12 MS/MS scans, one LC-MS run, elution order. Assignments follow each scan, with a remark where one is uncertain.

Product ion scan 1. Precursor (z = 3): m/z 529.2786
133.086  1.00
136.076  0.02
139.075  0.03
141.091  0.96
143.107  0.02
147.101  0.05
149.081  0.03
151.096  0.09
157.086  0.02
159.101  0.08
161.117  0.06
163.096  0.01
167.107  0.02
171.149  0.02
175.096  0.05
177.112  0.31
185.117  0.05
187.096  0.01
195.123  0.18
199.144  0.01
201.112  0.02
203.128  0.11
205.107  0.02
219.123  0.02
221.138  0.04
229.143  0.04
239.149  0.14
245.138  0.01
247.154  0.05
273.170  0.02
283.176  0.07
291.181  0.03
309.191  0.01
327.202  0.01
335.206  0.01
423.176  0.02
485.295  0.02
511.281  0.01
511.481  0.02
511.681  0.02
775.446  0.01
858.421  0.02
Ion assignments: {"y6+": 775.45, "y3-NH3++": 201.11, "Imm-Y": 136.08}
Rank 1: YQVQYQPLFDKR via the M+1 peak
ID confidence: 45%
Other candidates: MLRRGNKPDENQK (prob. 15%)
Observed mass: 1584.814 Da (M+1 peak)

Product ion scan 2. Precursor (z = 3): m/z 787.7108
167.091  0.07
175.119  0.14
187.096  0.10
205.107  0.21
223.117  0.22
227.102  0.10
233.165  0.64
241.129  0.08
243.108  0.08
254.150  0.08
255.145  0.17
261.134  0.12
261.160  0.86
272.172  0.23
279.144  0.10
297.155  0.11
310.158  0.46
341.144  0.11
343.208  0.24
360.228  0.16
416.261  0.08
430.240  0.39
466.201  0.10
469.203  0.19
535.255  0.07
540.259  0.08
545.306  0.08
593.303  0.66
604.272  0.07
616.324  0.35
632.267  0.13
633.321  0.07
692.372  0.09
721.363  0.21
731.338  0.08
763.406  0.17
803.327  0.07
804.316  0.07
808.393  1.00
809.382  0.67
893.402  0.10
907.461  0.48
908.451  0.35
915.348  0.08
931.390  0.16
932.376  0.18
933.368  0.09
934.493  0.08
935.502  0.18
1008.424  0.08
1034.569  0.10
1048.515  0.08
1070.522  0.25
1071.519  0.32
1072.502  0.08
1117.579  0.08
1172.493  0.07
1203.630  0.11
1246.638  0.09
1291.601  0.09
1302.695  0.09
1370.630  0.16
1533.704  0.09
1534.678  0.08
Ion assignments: {"y1+": 175.12, "y2+": 272.17, "y3+": 343.21, "y4+": 430.24, "y5+": 593.30, "y5++": 297.16, "y6+": 721.36, "y7+": 808.39, "y8+": 907.46, "y9+": 1070.52, "y12+": 1370.63, "y13+": 1533.70, "b2+": 261.16, "b3+": 360.23, "b9+": 1048.52, "b11+": 1291.60, "y2-NH3+": 255.15, "a2+": 233.17, "internal-PE": 227.10, "internal-NQ": 243.11, "internal-PEN": 341.14, "internal-PENQ": 469.20, "internal-PENQY": 632.27, "y9+ isotope": 1071.52}
Rank 1: LFVPENQYGN[+0.9840]QYVSQYSAPR
ID confidence: 50%
Other candidates: LFVPENQYGNQ[+0.9840]YVSQYSAPR (prob. 45%)
Species: Drosophila melanogaster
Observed mass: 2360.111 Da

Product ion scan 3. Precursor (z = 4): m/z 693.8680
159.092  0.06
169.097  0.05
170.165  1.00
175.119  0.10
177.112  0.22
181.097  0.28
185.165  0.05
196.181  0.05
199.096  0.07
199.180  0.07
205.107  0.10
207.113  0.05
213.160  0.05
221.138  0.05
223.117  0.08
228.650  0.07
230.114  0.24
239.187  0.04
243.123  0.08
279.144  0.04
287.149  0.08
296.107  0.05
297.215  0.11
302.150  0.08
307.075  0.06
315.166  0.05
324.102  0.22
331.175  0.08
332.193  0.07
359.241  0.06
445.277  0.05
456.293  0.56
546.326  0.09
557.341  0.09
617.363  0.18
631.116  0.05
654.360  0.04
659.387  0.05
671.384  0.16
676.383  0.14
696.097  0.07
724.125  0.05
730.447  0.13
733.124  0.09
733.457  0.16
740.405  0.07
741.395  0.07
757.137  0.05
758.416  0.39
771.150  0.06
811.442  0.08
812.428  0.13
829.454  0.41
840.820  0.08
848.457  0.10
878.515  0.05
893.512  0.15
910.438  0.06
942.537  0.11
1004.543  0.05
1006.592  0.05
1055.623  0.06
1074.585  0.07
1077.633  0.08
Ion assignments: {"y4+": 332.19, "y5+": 445.28, "y6+": 546.33, "y7+": 617.36, "y8+": 730.45, "y9+": 893.51, "y10+": 1006.59, "y11+": 1077.63, "b2+": 230.11, "y4-NH3+": 315.17}
Rank 1: TQDFNYHQLKYKQALYLATLGGAK via the M+1 peak
ID confidence: 85%
Mods: none
Chemical formula: C128H195N33O36
Bonds covered: 9 of 23
Species: Drosophila melanogaster
Observed mass: 2771.443 Da (M+1 peak)
Residues the ladder does not order: T1-Q2, D3-Q13, G21-K24

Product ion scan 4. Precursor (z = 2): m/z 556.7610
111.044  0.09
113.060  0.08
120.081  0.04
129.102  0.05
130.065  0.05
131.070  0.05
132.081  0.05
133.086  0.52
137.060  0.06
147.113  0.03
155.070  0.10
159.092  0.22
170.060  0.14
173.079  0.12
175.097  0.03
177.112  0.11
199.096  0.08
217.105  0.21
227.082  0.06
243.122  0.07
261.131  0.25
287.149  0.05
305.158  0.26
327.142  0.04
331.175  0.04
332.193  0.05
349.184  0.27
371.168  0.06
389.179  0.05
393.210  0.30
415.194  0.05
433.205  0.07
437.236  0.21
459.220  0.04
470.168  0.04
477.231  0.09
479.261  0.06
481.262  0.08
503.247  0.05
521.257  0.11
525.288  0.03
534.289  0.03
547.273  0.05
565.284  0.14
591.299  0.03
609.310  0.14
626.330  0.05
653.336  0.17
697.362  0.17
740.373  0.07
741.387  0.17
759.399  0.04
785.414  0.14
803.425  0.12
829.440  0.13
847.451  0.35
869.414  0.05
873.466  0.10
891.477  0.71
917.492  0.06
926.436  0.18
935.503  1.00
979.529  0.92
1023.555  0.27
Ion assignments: {"y1+": 147.11, "y3+": 332.19, "y4+": 479.26, "y5+": 626.33, "y6+": 740.37, "y7+": 869.41, "y8+": 926.44, "y1-H2O+": 129.10, "y5-NH3+": 609.31, "y5-NH3++": 305.16, "b4-NH3+": 470.17, "Imm-F": 120.08, "Imm-W": 159.09}
Rank 1: WGENFFNAK
ID confidence: 90%
Mods: none
Chemical formula: C53H69N13O14
Bonds covered: 7 of 8
Species: Drosophila melanogaster
Observed mass: 1111.507 Da
Termini: one end was not made by the enzyme
Residues the ladder does not order: N7-A8

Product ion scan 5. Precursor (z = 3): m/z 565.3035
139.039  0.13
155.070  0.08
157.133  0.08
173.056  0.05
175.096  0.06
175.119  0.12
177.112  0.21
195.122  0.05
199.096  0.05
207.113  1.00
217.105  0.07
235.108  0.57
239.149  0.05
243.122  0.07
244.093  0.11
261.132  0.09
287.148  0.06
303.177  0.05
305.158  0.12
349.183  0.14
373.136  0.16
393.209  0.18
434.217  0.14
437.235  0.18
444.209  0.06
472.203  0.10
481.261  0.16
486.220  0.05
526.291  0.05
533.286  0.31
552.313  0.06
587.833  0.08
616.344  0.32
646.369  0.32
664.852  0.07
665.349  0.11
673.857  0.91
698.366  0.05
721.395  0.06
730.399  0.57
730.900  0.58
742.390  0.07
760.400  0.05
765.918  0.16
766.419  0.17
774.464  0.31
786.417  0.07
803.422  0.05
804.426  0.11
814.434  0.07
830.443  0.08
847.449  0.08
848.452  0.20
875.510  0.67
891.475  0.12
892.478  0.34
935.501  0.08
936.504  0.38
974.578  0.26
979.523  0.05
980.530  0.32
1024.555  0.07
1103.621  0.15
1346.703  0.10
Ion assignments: {"y1+": 175.12, "y2+": 303.18, "y3+": 434.22, "y4+": 533.29, "y5+": 646.37, "y6+": 774.46, "y7+": 875.51, "y8+": 974.58, "y9+": 1103.62, "y9++": 552.31, "y10++": 587.83, "y11++": 616.34, "y12+": 1346.70, "y12++": 673.86, "y13++": 730.40, "y14++": 765.92, "b2+": 235.11, "b14++": 760.40, "y12-H2O++": 664.85, "y12-NH3++": 665.35, "y13-H2O++": 721.40, "a2+": 207.11, "precursor++": 847.45, "internal-N[+0.9840]G": 173.06, "internal-N[+0.9840]GA": 244.09, "internal-N[+0.9840]GAE": 373.14, "y13++ isotope": 730.90, "y14++ isotope": 766.42}
Rank 1: YALN[+0.9840]GAEVTKIVMQR
ID confidence: 99%
Mods: deamidation on N4
Chemical formula: C74H124N20O23S
Bonds covered: 14 of 14
Species: Drosophila melanogaster
Observed mass: 1692.889 Da
Residues the ladder does not order: none

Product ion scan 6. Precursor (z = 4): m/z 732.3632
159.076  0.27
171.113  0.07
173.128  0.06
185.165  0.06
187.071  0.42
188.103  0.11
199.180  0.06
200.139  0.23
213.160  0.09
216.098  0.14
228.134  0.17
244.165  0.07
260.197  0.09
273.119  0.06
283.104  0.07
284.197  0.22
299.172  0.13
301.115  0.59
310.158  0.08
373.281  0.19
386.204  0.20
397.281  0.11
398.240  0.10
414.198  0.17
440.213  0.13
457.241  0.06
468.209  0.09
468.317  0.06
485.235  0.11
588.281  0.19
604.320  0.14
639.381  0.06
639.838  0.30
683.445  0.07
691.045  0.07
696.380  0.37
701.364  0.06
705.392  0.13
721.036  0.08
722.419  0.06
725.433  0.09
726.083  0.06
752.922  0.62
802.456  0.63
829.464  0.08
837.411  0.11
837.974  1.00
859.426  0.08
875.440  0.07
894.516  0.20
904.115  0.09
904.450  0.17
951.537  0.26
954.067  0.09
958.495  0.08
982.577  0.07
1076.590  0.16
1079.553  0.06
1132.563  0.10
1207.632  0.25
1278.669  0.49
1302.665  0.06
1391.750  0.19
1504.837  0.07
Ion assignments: {"y2+": 244.17, "y5+": 588.28, "y6+": 701.36, "y7+": 829.46, "y9+": 1079.55, "y17+++": 721.04, "y20+++": 837.41, "y22+++": 904.12, "b2+": 216.10, "a2+": 188.10, "y22+++ isotope": 904.45}
Rank 1: NTSIFSDYRYVLQVC[+57.0215]SYKIPSC[+57.0215]PK via the M+1 peak
ID confidence: 90%
Mods: carbamidomethylation on C15 and carbamidomethylation on C22
Chemical formula: C131H201N33O39S2
Bonds covered: 8 of 23
Species: Drosophila melanogaster
Observed mass: 2925.424 Da (M+1 peak)
Residues the ladder does not order: N1-T2, S3-I4, F5-D7, Y8-C15, S16-Y17, P20-C22, P23-K24

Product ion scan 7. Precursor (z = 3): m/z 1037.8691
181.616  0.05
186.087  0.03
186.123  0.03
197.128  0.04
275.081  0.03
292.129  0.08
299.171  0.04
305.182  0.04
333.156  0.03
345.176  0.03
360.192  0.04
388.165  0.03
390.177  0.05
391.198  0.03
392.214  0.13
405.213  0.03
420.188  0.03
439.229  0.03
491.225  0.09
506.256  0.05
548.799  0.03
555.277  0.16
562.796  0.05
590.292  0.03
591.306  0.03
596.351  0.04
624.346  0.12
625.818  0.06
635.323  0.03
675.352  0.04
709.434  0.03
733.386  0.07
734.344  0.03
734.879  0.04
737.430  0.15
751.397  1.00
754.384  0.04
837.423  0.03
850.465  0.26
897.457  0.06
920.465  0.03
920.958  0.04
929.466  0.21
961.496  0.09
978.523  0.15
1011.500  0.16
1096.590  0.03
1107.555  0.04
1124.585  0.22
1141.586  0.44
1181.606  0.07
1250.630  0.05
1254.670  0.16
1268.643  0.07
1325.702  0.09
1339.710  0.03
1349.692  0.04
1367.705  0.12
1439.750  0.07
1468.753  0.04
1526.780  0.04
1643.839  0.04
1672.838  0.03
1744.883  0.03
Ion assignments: {"y3+": 305.18, "y4+": 392.21, "y5+": 555.28, "y7+": 751.40, "y8+": 850.47, "y9+": 978.52, "y10+": 1141.59, "y11+": 1254.67, "y12+": 1325.70, "y13+": 1439.75, "y15+": 1643.84, "y16+": 1744.88, "b1+": 186.12, "b7+": 624.35, "b8+": 737.43, "b9+": 897.46, "b10+": 1011.50, "b10++": 506.26, "b11+": 1124.59, "b11++": 562.80, "b12+": 1181.61, "b12++": 591.31, "b13+": 1268.64, "b14+": 1367.71, "b15+": 1468.75, "b15++": 734.88, "b17+": 1672.84, "b19++": 929.47, "y7-H2O+": 733.39, "y9-NH3+": 961.50, "b11-NH3+": 1107.56, "b13-H2O+": 1250.63, "b13-H2O++": 625.82, "b14-H2O+": 1349.69, "b14-H2O++": 675.35, "b16-H2O++": 754.38, "b19-H2O++": 920.47, "b19-NH3++": 920.96, "a7+": 596.35, "a8+": 709.43, "a11+": 1096.59, "a14+": 1339.71, "internal-NA": 186.09, "internal-VP": 197.13, "internal-C[+57.0215]N": 275.08, "internal-YQ": 292.13, "internal-NAI": 299.17, "internal-FNA": 333.16, "internal-GSVT": 345.18, "internal-PVY": 360.19, "internal-IC[+57.0215]N": 388.17, "internal-GFNA": 390.18, "internal-YQV": 391.20, "internal-IYQ": 405.21, "internal-TGFN": 420.19}
Rank 1: [+57.0215]-KGGPGGIIC[+57.0215]NIGSVTGFNAIYQVPVYSGTK
ID confidence: 35%
Other candidates: K[+57.0215]GGPGGIIC[+57.0215]NIGSVTGFNAIYQVPVYSGTK (prob. 30%)
Observed mass: 3110.585 Da

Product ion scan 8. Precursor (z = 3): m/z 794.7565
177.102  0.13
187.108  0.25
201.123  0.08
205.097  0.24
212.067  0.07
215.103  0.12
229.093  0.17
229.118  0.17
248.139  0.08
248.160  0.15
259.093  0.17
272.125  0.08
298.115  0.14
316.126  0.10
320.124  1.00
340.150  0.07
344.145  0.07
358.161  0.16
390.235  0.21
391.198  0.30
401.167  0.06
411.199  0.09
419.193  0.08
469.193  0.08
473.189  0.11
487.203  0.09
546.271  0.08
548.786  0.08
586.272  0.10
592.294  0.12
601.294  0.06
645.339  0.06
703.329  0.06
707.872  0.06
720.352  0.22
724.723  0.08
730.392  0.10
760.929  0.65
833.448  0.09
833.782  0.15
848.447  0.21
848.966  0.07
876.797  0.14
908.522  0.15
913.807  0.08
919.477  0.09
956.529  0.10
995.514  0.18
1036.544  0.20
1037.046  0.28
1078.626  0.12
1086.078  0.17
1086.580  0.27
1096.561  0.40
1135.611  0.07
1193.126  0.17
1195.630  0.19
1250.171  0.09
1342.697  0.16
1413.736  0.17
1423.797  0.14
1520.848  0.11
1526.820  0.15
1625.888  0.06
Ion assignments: none
Rank 1: not identified
Observed mass: 2381.248 Da

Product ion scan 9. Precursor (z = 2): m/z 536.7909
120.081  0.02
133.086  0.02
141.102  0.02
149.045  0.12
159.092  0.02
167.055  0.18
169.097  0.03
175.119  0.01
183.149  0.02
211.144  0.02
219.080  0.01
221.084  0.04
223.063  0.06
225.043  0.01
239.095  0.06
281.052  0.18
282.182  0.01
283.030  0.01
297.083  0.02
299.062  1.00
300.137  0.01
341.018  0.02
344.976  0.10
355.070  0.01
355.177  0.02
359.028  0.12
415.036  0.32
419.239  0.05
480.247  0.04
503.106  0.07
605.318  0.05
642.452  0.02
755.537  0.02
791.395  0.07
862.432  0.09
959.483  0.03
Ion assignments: {"y1+": 175.12, "y3+": 419.24, "y4+": 605.32, "y5+": 791.40, "y6+": 862.43, "y7+": 959.48, "y7++": 480.25, "b2+": 211.14, "b3+": 282.18, "a2+": 183.15, "Imm-F": 120.08, "Imm-W": 159.09}
Rank 1: LPAWWPFR
ID confidence: 99%
Mods: none
Chemical formula: C56H73N13O9
Bonds covered: 6 of 7
Species: Drosophila melanogaster
Observed mass: 1071.567 Da
Termini: one end was not made by the enzyme
Residues the ladder does not order: P6-F7

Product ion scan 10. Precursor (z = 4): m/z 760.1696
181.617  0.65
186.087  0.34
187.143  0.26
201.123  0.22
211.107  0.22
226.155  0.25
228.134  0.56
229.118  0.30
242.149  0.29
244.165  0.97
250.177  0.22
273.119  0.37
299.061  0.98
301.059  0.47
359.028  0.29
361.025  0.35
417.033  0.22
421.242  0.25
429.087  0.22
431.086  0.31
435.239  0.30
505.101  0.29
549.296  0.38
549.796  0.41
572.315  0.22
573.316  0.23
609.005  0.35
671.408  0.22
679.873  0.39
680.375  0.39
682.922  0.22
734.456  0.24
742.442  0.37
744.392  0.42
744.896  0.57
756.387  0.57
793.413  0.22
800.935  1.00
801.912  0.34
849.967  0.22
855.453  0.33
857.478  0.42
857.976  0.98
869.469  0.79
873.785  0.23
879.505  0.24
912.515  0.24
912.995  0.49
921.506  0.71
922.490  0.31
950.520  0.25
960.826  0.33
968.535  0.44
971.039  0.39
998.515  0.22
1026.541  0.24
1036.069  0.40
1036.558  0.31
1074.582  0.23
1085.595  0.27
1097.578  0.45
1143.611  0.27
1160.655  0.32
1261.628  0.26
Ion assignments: {"y2+": 244.17, "y6+": 671.41, "y7+": 742.44, "y8+": 879.51, "y10+": 1143.61, "y10++": 572.32, "y12++": 679.87, "y13++": 744.39, "y14++": 800.94, "y15++": 857.48, "y16++": 921.51, "y17++": 971.04, "b2+": 229.12, "b6+": 756.39, "b7+": 869.47, "b7++": 435.24, "b8+": 968.54, "b9+": 1097.58, "b9++": 549.30, "y2-H2O+": 226.16, "y16-NH3++": 913.00, "b2-H2O+": 211.11, "b8-H2O+": 950.52, "a2+": 201.12, "internal-NL": 228.13, "internal-QL": 242.15, "b9++ isotope": 549.80, "y12++ isotope": 680.38, "y13++ isotope": 744.90}
Rank 1: LDDK[+57.0215]NLLVEVQLLESKTYHALSNLPK
ID confidence: 60%
Other candidates: LDD[+57.0215]KNLLVEVQLLESKTYHALSNLPK (prob. 10%)
Observed mass: 3036.649 Da

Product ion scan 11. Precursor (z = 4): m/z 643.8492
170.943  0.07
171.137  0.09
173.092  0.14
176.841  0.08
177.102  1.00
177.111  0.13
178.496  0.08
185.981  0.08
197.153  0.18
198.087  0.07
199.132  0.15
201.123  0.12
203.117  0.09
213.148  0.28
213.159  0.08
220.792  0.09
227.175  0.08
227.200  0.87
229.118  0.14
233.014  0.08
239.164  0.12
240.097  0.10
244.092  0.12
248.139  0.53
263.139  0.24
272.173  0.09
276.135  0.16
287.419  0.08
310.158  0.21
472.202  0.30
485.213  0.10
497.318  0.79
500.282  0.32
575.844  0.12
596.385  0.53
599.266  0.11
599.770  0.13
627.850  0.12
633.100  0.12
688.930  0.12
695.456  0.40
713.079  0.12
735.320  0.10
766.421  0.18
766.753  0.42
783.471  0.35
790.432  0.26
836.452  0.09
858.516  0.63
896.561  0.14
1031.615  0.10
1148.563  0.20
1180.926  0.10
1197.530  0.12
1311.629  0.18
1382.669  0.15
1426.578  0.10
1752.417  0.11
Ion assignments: {"y2+": 272.17, "y4+": 497.32, "y5+": 596.39, "y6+": 695.46, "y7+": 858.52, "y17+++": 713.08, "y18+++": 766.42, "b2+": 276.14, "b7++": 485.21, "b9+": 1197.53, "b9++": 599.27, "a1+": 177.10, "a2+": 248.14, "b9++ isotope": 599.77, "y18+++ isotope": 766.75}
Rank 1: [+57.0215]-FAC[+57.0215]FERTVELLYKYVVPKPR
ID confidence: 35%
Observed mass: 2571.368 Da

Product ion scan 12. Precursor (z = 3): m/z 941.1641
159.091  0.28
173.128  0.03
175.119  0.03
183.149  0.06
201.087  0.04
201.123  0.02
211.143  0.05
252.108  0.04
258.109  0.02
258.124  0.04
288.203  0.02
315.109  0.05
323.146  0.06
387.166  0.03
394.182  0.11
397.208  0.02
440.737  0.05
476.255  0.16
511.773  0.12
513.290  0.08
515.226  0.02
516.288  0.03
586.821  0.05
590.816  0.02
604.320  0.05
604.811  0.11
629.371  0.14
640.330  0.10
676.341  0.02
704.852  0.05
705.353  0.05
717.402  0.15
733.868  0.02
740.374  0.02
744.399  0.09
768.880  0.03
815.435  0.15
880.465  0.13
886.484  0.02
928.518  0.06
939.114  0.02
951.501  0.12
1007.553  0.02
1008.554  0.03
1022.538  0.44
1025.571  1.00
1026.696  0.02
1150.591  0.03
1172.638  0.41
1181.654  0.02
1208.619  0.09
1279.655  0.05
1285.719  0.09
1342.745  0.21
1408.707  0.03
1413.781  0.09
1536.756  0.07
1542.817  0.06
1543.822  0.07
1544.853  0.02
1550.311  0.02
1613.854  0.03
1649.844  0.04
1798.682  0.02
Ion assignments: {"y1+": 175.12, "y2+": 288.20, "y4+": 516.29, "y5+": 629.37, "y6+": 744.40, "y7+": 815.44, "y8+": 928.52, "y9+": 1025.57, "y9++": 513.29, "y10+": 1172.64, "y10++": 586.82, "y11+": 1285.72, "y12+": 1342.75, "y13+": 1413.78, "y14+": 1542.82, "y15+": 1613.85, "b2+": 252.11, "b3+": 323.15, "b4+": 394.18, "b6+": 604.32, "b7+": 717.40, "b8+": 880.47, "b8++": 440.74, "b9+": 951.50, "b9++": 476.26, "b10+": 1022.54, "b10++": 511.77, "b11+": 1208.62, "b11++": 604.81, "b12+": 1279.66, "b12++": 640.33, "b13+": 1408.71, "b13++": 704.85, "b14++": 740.37, "b15+": 1536.76, "b15++": 768.88, "b16+": 1649.84, "y9-H2O+": 1007.55, "internal-PI-CO": 183.15, "internal-AE": 201.09, "internal-PI": 211.14, "internal-EAG": 258.11, "internal-AW": 258.12, "internal-WAE": 387.17, "internal-PIAD": 397.21, "Imm-W": 159.09, "b13++ isotope": 705.35, "y14+ isotope": 1543.82}
Rank 1: [+57.0215]-GHAAPILYAAWAEAGLFPIADLNNLR
ID confidence: 45%
Other candidates: GH[+57.0215]AAPILYAAWAEAGLFPIADLNNLR (prob. 25%)
Observed mass: 2820.470 Da

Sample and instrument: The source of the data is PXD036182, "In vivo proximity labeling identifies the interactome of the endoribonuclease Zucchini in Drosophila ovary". Source species: Drosophila melanogaster. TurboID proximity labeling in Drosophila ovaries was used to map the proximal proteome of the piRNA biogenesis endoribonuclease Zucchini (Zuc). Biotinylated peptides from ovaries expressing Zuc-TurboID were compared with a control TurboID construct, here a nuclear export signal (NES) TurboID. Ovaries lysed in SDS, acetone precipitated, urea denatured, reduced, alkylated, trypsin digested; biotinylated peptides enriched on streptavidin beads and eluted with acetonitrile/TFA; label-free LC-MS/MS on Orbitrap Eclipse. Protein digestion was performed with trypsin. Instrument = Orbitrap Eclipse; fragmentation = HCD.